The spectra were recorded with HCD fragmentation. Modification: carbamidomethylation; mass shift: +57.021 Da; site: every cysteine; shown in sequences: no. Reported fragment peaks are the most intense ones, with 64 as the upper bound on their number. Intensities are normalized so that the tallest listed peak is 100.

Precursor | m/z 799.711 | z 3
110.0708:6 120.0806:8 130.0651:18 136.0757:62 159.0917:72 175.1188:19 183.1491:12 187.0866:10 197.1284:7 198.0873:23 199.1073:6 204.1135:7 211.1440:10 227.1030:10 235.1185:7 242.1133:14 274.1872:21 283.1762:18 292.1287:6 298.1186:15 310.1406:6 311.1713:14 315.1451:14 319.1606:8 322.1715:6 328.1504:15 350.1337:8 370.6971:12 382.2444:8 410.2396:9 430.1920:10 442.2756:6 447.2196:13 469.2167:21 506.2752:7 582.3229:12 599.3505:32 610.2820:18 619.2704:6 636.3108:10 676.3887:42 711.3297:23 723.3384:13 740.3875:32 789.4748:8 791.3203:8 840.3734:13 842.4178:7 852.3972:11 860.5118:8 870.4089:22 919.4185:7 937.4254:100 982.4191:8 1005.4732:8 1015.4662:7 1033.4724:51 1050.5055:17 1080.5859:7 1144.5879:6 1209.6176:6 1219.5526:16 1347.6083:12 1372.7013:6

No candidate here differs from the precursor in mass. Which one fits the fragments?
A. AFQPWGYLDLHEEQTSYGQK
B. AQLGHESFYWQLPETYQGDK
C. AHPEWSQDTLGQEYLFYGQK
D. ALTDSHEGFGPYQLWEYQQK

AQLGHESFYWQLPETYQGDK, labeled B.

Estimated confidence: confident
Fragment matches: 937.4254: y8; 159.0917: W immonium; 136.0757: Y immonium; 1033.4724: b9; 711.3297: y6; 870.4089: b8; 469.2167: y8++; 610.2820: y5; 1050.5055: y9; 1219.5526: b10; 328.1504: int(PET); 315.1451: int(WQ); 840.3734: y7; 447.2196: y4; 723.3384: b7; 1347.6083: b11; 183.1491: int(LP-CO); 852.3972: b8-H2O; 636.3108: b6; 430.1920: y4-NH3; 227.1030: int(PE); 211.1440: int(LP); 319.1606: y3; 120.0806: F immonium; 1005.4732: a9; 842.4178: a8; 1015.4662: b9-H2O; 919.4185: y8-H2O; 110.0708: H immonium; 199.1073: int(PE-CO); 292.1287: int(YQ); 619.2704: int(PETYQ); 310.1406: int(PET-H2O)